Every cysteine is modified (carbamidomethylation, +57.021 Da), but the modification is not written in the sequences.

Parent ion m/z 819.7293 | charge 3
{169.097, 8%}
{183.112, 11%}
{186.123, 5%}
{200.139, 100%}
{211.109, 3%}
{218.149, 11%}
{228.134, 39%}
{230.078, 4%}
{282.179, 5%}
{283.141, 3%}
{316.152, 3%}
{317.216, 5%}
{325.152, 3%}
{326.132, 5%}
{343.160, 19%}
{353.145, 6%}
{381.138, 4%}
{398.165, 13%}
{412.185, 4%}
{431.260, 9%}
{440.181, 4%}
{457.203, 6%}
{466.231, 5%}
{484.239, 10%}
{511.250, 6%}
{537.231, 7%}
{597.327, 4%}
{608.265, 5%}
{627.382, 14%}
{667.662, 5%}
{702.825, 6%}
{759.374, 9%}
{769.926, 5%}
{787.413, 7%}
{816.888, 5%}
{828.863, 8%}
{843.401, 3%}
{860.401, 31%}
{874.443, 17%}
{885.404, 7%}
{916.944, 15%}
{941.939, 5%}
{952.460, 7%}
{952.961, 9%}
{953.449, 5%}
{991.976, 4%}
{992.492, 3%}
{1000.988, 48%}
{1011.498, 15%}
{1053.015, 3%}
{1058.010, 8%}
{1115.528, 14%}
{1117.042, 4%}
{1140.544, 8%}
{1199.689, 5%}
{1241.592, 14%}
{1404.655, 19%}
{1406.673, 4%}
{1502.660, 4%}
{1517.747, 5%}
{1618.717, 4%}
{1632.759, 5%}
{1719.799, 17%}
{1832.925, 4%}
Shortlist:
1. NIDNPAISDIYTEHSCPVNVAK 0.99
Modifications: only the fixed ones
Monoisotopic mass: 2456.1642 Da
Backbone bonds with an ion: 18 of 21
Neutral mass: 2456.166 Da
Fragment annotation:
{169.097, 8%} = internal-PA
{183.112, 11%} = n/a
{186.123, 5%} = n/a
{200.139, 100%} = a(2)
{211.109, 3%} = b(2)-NH3
{218.149, 11%} = y(2)
{228.134, 39%} = b(2)
{230.078, 4%} = internal-DN
{282.179, 5%} = internal-PAI
{283.141, 3%} = internal-NPA
{316.152, 3%} = n/a
{317.216, 5%} = y(3)
{325.152, 3%} = b(3)-H2O
{326.132, 5%} = b(3)-NH3
{343.160, 19%} = b(3)
{353.145, 6%} = n/a
{381.138, 4%} = n/a
{398.165, 13%} = internal-DNPA
{412.185, 4%} = n/a
{431.260, 9%} = y(4)
{440.181, 4%} = b(4)-NH3
{457.203, 6%} = b(4)
{466.231, 5%} = n/a
{484.239, 10%} = internal-PAISD
{511.250, 6%} = n/a
{537.231, 7%} = b(5)-NH3
{597.327, 4%} = internal-PAISDI
{608.265, 5%} = b(6)-NH3
{627.382, 14%} = y(6)
{667.662, 5%} = n/a
{702.825, 6%} = y(12)^2
{759.374, 9%} = y(13)^2
{769.926, 5%} = n/a
{787.413, 7%} = y(7)
{816.888, 5%} = y(14)^2
{828.863, 8%} = n/a
{843.401, 3%} = n/a
{860.401, 31%} = y(15)^2
{874.443, 17%} = y(8)
{885.404, 7%} = n/a
{916.944, 15%} = y(16)^2
{941.939, 5%} = n/a
{952.460, 7%} = y(17)^2
{952.961, 9%} = y(17)^2 13C
{953.449, 5%} = n/a
{991.976, 4%} = y(18)-H2O^2
{992.492, 3%} = n/a
{1000.988, 48%} = y(18)^2
{1011.498, 15%} = y(9)
{1053.015, 3%} = n/a
{1058.010, 8%} = y(19)^2
{1115.528, 14%} = y(20)^2
{1117.042, 4%} = n/a
{1140.544, 8%} = y(10)
{1199.689, 5%} = n/a
{1241.592, 14%} = y(11)
{1404.655, 19%} = y(12)
{1406.673, 4%} = n/a
{1502.660, 4%} = n/a
{1517.747, 5%} = y(13)
{1618.717, 4%} = n/a
{1632.759, 5%} = y(14)
{1719.799, 17%} = y(15)
{1832.925, 4%} = n/a

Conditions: Organism: Nasonia vitripennis. Enzymatic digestion was performed using trypsin. MS instrument: Q Exactive HF.